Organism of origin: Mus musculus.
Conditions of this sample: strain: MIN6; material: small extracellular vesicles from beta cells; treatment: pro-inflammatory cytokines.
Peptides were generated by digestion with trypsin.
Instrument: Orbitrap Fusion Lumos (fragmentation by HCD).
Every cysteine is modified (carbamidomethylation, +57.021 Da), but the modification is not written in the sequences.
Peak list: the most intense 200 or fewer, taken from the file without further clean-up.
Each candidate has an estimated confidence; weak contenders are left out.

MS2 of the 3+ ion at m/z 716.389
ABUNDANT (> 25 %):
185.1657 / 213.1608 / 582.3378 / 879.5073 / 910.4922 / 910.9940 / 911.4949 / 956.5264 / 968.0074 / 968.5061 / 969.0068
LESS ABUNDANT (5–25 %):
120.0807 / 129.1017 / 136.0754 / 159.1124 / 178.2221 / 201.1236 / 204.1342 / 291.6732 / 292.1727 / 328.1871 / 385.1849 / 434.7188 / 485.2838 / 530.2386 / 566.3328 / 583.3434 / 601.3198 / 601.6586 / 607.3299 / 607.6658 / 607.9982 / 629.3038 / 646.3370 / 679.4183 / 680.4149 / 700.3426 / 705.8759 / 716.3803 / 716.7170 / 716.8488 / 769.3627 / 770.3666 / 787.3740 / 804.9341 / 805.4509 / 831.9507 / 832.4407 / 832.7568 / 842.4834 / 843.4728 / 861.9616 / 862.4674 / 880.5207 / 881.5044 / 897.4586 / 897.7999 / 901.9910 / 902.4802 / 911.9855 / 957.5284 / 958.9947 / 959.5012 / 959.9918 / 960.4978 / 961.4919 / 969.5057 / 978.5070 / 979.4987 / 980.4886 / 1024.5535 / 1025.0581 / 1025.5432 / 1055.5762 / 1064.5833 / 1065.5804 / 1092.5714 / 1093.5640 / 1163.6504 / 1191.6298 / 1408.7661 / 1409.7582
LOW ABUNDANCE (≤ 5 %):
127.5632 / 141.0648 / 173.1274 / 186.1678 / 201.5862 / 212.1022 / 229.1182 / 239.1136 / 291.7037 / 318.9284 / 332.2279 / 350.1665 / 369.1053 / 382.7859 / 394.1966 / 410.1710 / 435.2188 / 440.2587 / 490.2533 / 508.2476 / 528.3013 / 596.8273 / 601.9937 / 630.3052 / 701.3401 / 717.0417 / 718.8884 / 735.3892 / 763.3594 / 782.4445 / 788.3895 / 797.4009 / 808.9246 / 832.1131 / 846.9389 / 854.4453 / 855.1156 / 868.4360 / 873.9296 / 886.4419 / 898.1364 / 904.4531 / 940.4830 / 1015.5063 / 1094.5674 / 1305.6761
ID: not identified
Observed mass: 2146.145 Da